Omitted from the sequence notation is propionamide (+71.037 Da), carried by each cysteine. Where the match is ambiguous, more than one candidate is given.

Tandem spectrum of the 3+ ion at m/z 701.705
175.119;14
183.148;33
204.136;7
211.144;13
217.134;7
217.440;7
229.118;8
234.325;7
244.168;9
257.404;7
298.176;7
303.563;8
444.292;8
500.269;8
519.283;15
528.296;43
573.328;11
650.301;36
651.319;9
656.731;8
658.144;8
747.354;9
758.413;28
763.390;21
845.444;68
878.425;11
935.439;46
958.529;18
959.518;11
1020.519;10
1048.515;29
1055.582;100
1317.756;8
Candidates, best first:
  HFFAFIDGLPLSGQEGVLR (0.99)
Modified residues: none
Share of listed intensity explained: 78%
Protein match: 2-oxo-4-hydroxy-4-carboxy-5-ureidoimidazoline decarboxylase (URAD, A5PJD0)
Position in protein: 47-65
Species: Bos taurus
Residues whose order the peaks leave open: H1-F5, G13-Q14, G16-L18
Peak identities: 175.119: y(1); 444.292: y(4); 573.328: y(5); 758.413: y(7); 845.444: y(8); 958.529: y(9); 1055.582: y(10); 528.296: y(10)++; 650.301: b(5); 763.390: b(6); 878.425: b(7); 935.439: b(8); 1048.515: b(9); 183.148: internal LP-CO; 211.144: internal LP; 229.118: internal ID; 298.176: internal PLS

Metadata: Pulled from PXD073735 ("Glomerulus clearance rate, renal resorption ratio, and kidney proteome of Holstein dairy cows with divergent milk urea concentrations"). Source organism: Bos taurus. The sample was digested using trypsin. Run on Q Exactive HF.